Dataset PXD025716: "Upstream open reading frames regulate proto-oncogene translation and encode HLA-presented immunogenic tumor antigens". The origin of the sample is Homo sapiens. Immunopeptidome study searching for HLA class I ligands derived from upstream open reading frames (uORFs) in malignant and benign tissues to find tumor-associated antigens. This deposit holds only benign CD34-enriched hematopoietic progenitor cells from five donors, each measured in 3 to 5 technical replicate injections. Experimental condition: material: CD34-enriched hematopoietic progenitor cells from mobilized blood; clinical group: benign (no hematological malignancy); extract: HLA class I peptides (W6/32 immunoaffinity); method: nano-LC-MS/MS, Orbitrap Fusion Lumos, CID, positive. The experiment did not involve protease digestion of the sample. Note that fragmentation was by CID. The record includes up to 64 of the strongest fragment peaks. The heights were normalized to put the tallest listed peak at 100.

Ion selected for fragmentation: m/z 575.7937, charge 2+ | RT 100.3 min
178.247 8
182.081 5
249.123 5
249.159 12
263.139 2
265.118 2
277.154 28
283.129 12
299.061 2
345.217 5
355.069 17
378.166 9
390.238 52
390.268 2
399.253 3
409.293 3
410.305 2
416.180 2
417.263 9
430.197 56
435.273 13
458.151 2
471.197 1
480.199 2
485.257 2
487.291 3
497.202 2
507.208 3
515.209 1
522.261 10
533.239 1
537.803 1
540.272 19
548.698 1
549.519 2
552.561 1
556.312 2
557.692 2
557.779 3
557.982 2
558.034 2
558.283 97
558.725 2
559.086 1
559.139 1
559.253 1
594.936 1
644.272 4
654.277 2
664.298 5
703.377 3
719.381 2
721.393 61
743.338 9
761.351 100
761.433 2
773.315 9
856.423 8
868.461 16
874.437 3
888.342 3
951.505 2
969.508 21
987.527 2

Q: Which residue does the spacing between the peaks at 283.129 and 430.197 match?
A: Delta = 147.068; match: phenylalanine (F) (residue mass 147.068).

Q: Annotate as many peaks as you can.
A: y1 at 182.081 | y2 at 283.129 | y3 at 430.197 | y5 at 664.298 | y6 at 761.351 | y7 at 874.437 | b2 at 277.154 | b3 at 390.238 | b4 at 487.291 | b6 at 721.393 | b7 at 868.461 | b8 at 969.508 | y2-H2O at 265.118 | y4-H2O at 559.253 | y6-H2O at 743.338 | y7-H2O at 856.423 | b5-H2O at 556.312 | b6-H2O at 703.377 | b8-H2O at 951.505 | a2 at 249.159 | FT internal at 249.123

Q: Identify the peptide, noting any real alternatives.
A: LYLPSFFTY 0.99

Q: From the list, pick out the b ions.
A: b2, b3, b4, b6, b7 and b8.

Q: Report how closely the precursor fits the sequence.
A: The deviation from the calculated m/z of 575.7946 is -1.6 ppm.